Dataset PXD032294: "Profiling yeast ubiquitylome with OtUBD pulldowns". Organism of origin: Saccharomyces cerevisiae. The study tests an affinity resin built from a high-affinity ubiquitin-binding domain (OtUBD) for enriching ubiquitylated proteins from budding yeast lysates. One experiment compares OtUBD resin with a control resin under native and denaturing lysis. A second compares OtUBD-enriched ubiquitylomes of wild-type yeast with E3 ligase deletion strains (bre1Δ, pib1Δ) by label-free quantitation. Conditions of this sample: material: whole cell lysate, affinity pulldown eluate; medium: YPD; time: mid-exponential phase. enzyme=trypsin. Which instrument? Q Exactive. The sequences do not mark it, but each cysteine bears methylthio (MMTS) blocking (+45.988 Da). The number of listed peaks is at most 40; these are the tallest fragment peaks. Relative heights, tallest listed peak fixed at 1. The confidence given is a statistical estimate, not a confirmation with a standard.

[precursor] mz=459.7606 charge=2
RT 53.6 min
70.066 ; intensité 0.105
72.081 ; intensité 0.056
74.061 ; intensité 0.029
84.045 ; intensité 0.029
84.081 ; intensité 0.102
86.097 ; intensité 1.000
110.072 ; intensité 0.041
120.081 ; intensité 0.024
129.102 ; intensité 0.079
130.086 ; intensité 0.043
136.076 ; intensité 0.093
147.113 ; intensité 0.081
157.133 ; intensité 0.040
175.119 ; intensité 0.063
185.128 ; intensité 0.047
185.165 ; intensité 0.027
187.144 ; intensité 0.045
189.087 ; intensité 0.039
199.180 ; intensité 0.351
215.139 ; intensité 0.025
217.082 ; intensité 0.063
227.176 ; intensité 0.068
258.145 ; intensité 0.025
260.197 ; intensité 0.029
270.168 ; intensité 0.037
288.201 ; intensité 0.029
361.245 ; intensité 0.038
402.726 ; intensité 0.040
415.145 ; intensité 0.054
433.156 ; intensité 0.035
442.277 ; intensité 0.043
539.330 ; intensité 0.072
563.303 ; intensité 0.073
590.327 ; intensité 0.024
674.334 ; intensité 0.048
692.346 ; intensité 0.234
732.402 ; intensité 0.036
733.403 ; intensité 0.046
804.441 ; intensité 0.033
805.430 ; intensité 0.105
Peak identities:
74.061	imm(T)
84.045	imm(E-H2O)
84.081	imm(K-NH3)
86.097	imm(L/I)
129.102	y1-H2O
130.086	y1-NH3
147.113	y1
187.144	internal-TI-CO
189.087	internal-ES-CO
199.180	a2
215.139	internal-TI
217.082	internal-ES
227.176	b2
260.197	y2
361.245	y3
433.156	internal-ESDT
563.303	y5
674.334	y6-H2O
692.346	y6
805.430	y7
Leading candidate: LLESDTIK, 99%
Modifications: none
Elemental formula: C40H71N9O15
Monoisotopic mass: 917.5070 Da
Mass error: -0.3 ppm
Share of listed intensity explained: 73%
Backbone bonds with an ion: 6 of 7
Taxon: Saccharomyces cerevisiae